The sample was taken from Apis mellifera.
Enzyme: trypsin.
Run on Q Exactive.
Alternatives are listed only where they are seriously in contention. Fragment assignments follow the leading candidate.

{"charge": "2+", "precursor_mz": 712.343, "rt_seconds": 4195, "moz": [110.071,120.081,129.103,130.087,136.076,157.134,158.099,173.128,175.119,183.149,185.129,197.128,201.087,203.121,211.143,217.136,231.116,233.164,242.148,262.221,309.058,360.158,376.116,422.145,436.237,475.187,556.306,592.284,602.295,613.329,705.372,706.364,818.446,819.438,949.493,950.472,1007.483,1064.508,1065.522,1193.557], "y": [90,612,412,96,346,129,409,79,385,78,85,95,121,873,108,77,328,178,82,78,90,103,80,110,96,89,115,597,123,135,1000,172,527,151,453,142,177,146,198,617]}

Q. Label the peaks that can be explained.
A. y1 at 175.119; y5 at 592.284; y6 at 705.372; y7 at 818.446; y8 at 949.493; y9 at 1064.508; y10 at 1193.557; b2 at 231.116; b3 at 360.158; b4 at 475.187; a2 at 203.121; internal EDM at 376.116

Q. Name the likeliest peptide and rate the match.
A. MVEDMILSMAQR (99%)